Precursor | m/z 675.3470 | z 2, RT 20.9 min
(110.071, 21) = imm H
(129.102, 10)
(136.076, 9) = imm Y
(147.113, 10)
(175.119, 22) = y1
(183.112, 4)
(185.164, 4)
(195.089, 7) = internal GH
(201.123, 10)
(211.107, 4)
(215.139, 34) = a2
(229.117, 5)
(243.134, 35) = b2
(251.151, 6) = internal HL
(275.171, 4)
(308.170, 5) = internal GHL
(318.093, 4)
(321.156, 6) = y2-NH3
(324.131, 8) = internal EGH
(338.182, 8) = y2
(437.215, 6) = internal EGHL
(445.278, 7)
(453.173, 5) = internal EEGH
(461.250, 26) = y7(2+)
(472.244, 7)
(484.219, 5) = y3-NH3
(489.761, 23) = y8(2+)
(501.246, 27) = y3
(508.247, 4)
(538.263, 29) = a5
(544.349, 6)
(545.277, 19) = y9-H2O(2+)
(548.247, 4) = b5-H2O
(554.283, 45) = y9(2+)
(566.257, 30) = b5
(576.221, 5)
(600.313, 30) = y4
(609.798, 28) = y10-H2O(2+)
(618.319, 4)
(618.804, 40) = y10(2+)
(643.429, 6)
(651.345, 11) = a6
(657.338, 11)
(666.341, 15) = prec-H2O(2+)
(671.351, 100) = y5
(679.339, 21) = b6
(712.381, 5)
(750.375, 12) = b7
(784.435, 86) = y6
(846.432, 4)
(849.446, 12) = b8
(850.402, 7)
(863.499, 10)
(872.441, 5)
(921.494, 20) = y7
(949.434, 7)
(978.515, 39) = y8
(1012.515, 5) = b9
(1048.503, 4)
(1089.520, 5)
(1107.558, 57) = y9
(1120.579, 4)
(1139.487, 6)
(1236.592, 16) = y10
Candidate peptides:
- IEEGHLAVYYR (very high)
Molecular formula: C62H92N16O18 | Monoisotopic mass: 1348.6776 Da | Cleavages seen: 10 of 10 | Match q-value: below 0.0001 | From protein: Erlin-1 (erlin1, A0A8D3E153) | Residues: 60-70 | Order not fixed by the main ion series: none

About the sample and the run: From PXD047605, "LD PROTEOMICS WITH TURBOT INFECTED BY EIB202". Sample organism: Scophthalmus maximus. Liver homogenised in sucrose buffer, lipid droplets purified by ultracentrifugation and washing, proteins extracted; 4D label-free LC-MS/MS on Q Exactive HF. Proteolysis: trypsin. Mass spectrometer: Q Exactive HF. Fragmentation method: HCD.